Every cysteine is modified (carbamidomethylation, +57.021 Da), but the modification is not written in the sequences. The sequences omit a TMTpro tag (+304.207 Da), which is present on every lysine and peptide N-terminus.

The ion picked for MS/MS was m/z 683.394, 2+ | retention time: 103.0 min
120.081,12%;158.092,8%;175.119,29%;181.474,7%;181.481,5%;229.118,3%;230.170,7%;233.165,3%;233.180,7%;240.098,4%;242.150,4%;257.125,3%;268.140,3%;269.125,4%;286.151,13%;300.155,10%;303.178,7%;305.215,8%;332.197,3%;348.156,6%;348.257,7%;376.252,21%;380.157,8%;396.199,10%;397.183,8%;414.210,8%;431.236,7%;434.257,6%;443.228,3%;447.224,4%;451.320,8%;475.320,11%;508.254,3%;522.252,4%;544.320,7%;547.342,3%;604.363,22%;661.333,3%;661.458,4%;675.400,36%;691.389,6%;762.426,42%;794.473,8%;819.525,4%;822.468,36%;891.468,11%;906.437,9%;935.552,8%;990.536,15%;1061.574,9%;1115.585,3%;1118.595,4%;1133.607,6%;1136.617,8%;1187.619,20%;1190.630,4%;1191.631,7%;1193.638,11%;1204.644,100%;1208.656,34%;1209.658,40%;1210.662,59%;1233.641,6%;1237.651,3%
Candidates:
1. AVEAFIQQR: secure
Modifications: only the fixed ones; Calculated monoisotopic mass: 1364.7737 Da; Explained intensity: 44%; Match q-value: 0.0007; Measured neutral mass: 1364.773 Da; Residues whose order the peaks leave open: none
Assigned peaks: 762.426 = y6, 675.400 = b4, 822.468 = b5, 175.119 = y1, 604.363 = b3, 376.252 = b1, 990.536 = y8, 286.151 = y2-NH3, 120.081 = imm F, 891.468 = y7, 475.320 = b2, 300.155 = internal VEA, 794.473 = a5, 305.215 = intact tag, 158.092 = y1-NH3, 935.552 = b6, 414.210 = y3-NH3, 348.257 = a1, 544.320 = y4, 431.236 = y3, 303.178 = y2, 348.156 = internal EAF, 691.389 = y5, 447.224 = internal VEAF, 332.197 = internal AFI

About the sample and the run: Species listed for the study: Homo sapiens and Mus musculus. Recorded for this sample: run type: fraction series; material: hippocampus; tmt channels: wild type and Crbn knockout mice (4 each); fraction: 14. Protease for the digest: trypsin. MS2 spectra: HCD, acquired on Orbitrap Eclipse.